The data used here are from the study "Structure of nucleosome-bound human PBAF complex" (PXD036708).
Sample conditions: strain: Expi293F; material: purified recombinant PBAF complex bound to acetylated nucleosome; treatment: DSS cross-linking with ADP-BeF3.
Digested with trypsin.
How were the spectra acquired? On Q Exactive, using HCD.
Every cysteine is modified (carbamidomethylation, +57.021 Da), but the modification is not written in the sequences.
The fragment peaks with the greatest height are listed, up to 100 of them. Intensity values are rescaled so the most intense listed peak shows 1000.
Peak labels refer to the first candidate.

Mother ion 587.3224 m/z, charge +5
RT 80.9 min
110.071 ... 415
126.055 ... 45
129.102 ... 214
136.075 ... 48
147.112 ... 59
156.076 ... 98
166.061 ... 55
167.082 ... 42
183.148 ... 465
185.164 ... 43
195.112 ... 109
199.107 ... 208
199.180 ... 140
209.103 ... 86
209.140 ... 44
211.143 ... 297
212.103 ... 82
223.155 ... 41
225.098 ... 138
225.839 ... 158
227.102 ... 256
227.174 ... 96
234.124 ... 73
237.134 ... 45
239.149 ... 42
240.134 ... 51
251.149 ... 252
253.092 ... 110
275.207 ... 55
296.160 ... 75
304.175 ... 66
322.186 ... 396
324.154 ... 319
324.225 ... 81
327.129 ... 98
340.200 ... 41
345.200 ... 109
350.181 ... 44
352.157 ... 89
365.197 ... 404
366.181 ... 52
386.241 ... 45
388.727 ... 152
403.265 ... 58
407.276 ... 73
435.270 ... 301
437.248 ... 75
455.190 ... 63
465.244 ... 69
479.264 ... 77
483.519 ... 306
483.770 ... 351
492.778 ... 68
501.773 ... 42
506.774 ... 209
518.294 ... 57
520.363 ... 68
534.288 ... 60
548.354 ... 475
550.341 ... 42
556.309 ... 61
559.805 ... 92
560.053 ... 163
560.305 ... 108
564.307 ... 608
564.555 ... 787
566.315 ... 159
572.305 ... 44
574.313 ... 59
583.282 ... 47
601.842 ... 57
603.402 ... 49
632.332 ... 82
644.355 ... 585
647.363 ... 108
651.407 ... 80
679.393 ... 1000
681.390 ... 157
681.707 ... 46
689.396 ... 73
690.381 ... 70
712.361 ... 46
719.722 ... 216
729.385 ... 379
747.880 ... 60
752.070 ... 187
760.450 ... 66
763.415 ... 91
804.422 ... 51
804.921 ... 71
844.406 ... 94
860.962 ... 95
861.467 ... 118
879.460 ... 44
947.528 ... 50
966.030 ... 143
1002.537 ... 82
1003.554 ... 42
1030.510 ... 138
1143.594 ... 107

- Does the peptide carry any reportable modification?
  Yes, this peptide carries deamidation on N14.

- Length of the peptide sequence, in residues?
  A total of 26 residues.

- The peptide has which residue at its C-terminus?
  It is lysine (K).

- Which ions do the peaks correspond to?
  679.39,b(6)
644.36,y(17)^3
548.35,b(5)
183.15,int. PI-CO
110.07,imm H
365.20,y(6)^2
322.19,b(3)
729.39,y(6)
324.15,int. PPE
435.27,b(4)
211.14,int. PI
227.10,int. PE
251.15,b(2)
719.72,y(19)^3
129.10,y(1)-H2O
199.11,int. PE-CO
752.07,y(20)^3
388.73,b(7)^2
966.03,y(17)^2
199.18,int. LL-CO
1030.51,y(9)
225.10,int. N[+0.9840]H-CO
861.47,y(15)^2 iso1
253.09,int. N[+0.9840]H
195.11,int. PP
1143.59,y(10)
327.13,int. DPN
227.17,int. LL
860.96,y(15)^2
844.41,y(7)
209.10,int. HA
212.10,int. PN
1002.54,b(9)
632.33,y(5)
324.23,int. PII
437.25,b(8)^2
407.28,a(4)
689.40,int. PIIIN[+0.9840]H
804.92,y(14)^2 iso1
465.24,int. IN[+0.9840]HV
304.18,b(3)-H2O
455.19,int. PNDQ
534.29,int. PPEPI
747.88,y(13)^2
147.11,y(1)
574.31,y(15)^3
403.27,y(3)
518.29,y(4)
275.21,y(2)
804.42,y(14)^2
583.28,int. PNDQK
712.36,y(6)-NH3
237.13,int. HV
386.24,y(3)-NH3
209.14,int. HV-CO
572.31,y(10)^2
501.77,b(9)^2
223.16,a(2)
340.20,b(6)^2

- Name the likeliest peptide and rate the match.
  LHALLMPPEPIIIN[+0.9840]HVISVDPNDQKK
Assignment confidence: 95%
Not ruled out: n/a